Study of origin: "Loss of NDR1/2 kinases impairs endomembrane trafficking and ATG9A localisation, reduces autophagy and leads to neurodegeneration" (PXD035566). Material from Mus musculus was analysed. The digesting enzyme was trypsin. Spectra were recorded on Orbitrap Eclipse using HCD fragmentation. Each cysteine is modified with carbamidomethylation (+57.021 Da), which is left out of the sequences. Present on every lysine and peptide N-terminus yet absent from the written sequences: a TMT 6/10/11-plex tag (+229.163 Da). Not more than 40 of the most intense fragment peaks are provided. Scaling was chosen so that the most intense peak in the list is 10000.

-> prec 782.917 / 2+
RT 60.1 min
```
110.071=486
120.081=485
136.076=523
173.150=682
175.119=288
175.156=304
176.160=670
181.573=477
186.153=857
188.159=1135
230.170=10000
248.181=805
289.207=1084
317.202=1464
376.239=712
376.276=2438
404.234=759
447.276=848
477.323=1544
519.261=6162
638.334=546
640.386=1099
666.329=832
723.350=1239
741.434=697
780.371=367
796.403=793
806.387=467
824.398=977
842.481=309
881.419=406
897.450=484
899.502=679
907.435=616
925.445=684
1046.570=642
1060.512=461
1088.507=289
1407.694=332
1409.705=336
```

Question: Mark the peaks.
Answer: 376.276 (y_1) | 477.323 (y_2) | 640.386 (y_3) | 741.434 (y_4) | 842.481 (y_5) | 899.502 (y_6) | 1046.570 (y_7) | 317.202 (b_1) | 404.234 (b_2) | 519.261 (b_3) | 666.329 (b_4) | 723.350 (b_5) | 824.398 (b_6) | 925.445 (b_7) | 1088.507 (b_8) | 806.387 (b_6-H2O) | 907.435 (b_7-H2O) | 289.207 (a_1) | 376.239 (a_2) | 638.334 (a_4) | 796.403 (a_6) | 897.450 (a_7) | 1060.512 (a_8) | 120.081 (F immonium) | 136.076 (Y immonium) | 230.170 (cleaved tag)

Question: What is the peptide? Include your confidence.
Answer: SSDFGTTYTK
Assignment confidence: near certain, 99%